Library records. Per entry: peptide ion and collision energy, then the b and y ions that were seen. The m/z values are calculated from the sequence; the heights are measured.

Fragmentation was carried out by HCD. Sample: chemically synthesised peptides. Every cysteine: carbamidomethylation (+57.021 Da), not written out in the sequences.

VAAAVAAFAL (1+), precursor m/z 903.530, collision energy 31
<pre>
132.102 [20] y1+
171.113 [90] b2+
203.139 [40] y2+
242.150 [410] b3+
313.187 [1000] b4+
350.207 [40] y3+
412.255 [310] b5+
483.293 [480] b6+
554.330 [350] b7+
701.398 [160] b8+
772.435 [50] b9+
</pre>

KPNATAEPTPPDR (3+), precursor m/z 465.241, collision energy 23
<pre>
175.119 [40] y1+
226.155 [20] b2+
242.629 [500] y4++
341.680 [490] y6++
356.685 [70] b7++
387.199 [110] y3+
405.211 [90] b8++
411.235 [10] b4+
455.735 [160] b9++
484.251 [1000] y4+
512.283 [50] b5+
583.320 [240] b6+
585.299 [90] y5+
682.352 [260] y6+
712.362 [790] b7+
910.463 [120] b9+
</pre>

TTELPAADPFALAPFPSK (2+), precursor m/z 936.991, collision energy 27
<pre>
147.113 [10] y1+
203.103 [80] b2+
331.198 [100] y3+
332.145 [380] b3+
445.229 [140] b4+
575.319 [190] y5+
613.319 [20] b6+
646.356 [120] y6+
666.353 [10] y13++
684.356 [30] b7+
714.880 [570] y14++
759.440 [50] y7+
771.422 [130] y15++
799.383 [30] b8+
830.477 [10] y8+
1074.598 [380] y10+
1114.542 [20] b11+
1189.625 [160] y11+
1260.662 [100] y12+
1298.663 [10] b13+
1331.699 [80] y13+
1428.752 [1000] y14+
1541.836 [40] y15+
1542.784 [10] b15+
</pre>

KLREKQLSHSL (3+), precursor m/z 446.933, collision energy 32
<pre>
110.071 [432] immonium H
132.102 [358] y1+
219.134 [839] y2+
264.169 [37] b4++
328.216 [198] b5++
356.193 [210] y3+
392.245 [161] b6++
398.287 [37] b3+
443.225 [247] y4+
448.787 [49] b7++
492.303 [99] b8++
527.330 [321] b4+
549.307 [370] y9++
556.309 [185] y5+
560.833 [1000] b9++
604.349 [321] b10++
605.849 [766] y10++
655.425 [210] b5+
684.367 [99] y6+
896.568 [37] b7+
983.600 [49] b8+
</pre>

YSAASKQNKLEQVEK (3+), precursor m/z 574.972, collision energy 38
<pre>
147.113 [1000] y1+
251.103 [610] b2+
276.155 [756] y2+
322.140 [85] b3+
375.224 [476] y3+
503.282 [366] y4+
558.306 [85] y9++
622.354 [305] y10++
632.325 [573] y5+
665.870 [427] y11++
701.388 [585] y12++
724.381 [73] b13++
736.907 [488] y13++
745.409 [622] y6+
780.423 [659] y14++
873.504 [207] y7+
987.547 [463] y8+
1115.605 [329] y9+
1243.700 [122] y10+
</pre>

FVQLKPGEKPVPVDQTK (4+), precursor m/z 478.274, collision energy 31
<pre>
147.113 [50] y1+
247.144 [180] b2+
248.160 [60] y2+
344.187 [460] y6++
375.203 [130] b3+
376.219 [90] y3+
432.238 [40] y12+++
442.248 [40] y8++
474.937 [10] y13+++
488.287 [20] b4+
491.246 [240] y4+
506.295 [20] y9++
555.317 [50] y15+++
588.340 [80] y16+++
590.314 [160] y5+
599.327 [20] y11++
647.854 [330] y12++
687.367 [1000] y6+
711.901 [70] y13++
768.443 [40] y14++
786.436 [40] y7+
883.488 [180] y8+
</pre>

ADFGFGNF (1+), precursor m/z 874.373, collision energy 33
<pre>
166.086 [120] y1+
187.071 [50] b2+
280.129 [260] y2+
334.140 [270] b3+
337.151 [200] y3+
391.161 [1000] b4+
484.219 [130] y4+
538.230 [300] b5+
541.241 [100] y5+
595.251 [140] b6+
688.309 [60] y6+
709.294 [60] b7+
</pre>

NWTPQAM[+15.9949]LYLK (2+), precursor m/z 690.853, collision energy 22
<pre>
147.113 [10] y1+
301.130 [630] b2+
402.177 [310] b3+
490.268 [170] y8++
540.792 [120] y9++
633.831 [30] y10++
754.417 [20] y6+
882.475 [10] y7+
979.528 [1000] y8+
1080.576 [450] y9+
1234.593 [10] b10+
</pre>

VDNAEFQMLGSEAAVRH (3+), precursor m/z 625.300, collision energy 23
<pre>
156.077 [260] y1+
215.103 [510] b2+
241.645 [10] y4++
277.164 [20] y5++
312.178 [110] y2+
329.146 [230] b3+
341.685 [20] y6++
385.201 [50] y7++
400.183 [170] b4+
411.246 [70] y3+
413.712 [110] y8++
470.254 [80] y9++
482.283 [120] y4+
529.225 [90] b5+
535.774 [120] y10++
553.320 [130] y5+
599.803 [210] y11++
673.338 [780] y12++
676.294 [30] b6+
682.363 [70] y6+
737.859 [780] y13++
769.395 [70] y7+
773.378 [480] y14++
804.352 [60] b7+
826.417 [350] y8+
830.399 [1000] y15++
887.912 [690] y16++
935.393 [60] b8+
939.501 [90] y9+
1048.477 [10] b9+
1070.541 [60] y10+
1198.600 [10] y11+
</pre>

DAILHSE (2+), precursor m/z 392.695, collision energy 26
<pre>
148.060 [50] y1+
187.071 [470] b2+
235.092 [70] y2+
299.663 [270] y5++
300.155 [120] b3+
335.182 [30] y6++
372.151 [550] y3+
485.235 [1000] y4+
550.298 [10] b5+
598.320 [900] y5+
669.357 [40] y6+
</pre>

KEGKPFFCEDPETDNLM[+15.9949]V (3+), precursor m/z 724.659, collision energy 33
<pre>
118.086 [160] y1+
258.145 [60] b2+
265.122 [1000] y2+
315.166 [80] b3+
344.195 [20] b6++
378.206 [90] y3+
417.729 [20] b7++
443.261 [400] b4+
497.744 [30] b8++
562.266 [80] b9++
607.276 [20] y5+
619.779 [520] b10++
668.306 [110] b11++
687.382 [70] b6+
708.323 [20] y6+
732.827 [380] b12++
783.351 [100] b13++
834.451 [80] b7+
840.864 [370] b14++
897.886 [450] b15++
954.428 [80] b16++
1123.524 [40] b9+
1238.551 [250] b10+
</pre>

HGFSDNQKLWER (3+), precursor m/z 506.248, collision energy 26
<pre>
175.119 [200] y1+
195.088 [200] b2+
487.264 [800] y7++
490.241 [800] y3+
514.251 [400] b9++
544.215 [600] b5+
603.325 [1000] y4+
661.828 [200] y10++
690.339 [1000] y11++
731.420 [200] y5+
786.317 [200] b7+
</pre>

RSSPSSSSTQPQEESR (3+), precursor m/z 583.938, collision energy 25
<pre>
262.151 [30] y2+
301.648 [10] b6++
331.172 [60] b3+
345.164 [30] b7++
373.177 [510] y6++
388.680 [10] b8++
391.194 [30] y3+
437.207 [30] y7++
439.204 [30] b9++
487.731 [20] y8++
503.233 [60] b10++
515.257 [30] b5+
520.236 [50] y4+
602.289 [100] b6+
648.295 [30] y5+
689.321 [120] b7+
710.321 [20] y13++
745.348 [1000] y6+
776.353 [130] b8+
873.406 [70] y7+
877.401 [80] b9+
974.454 [30] y8+
1005.460 [210] b10+
1061.486 [10] y9+
</pre>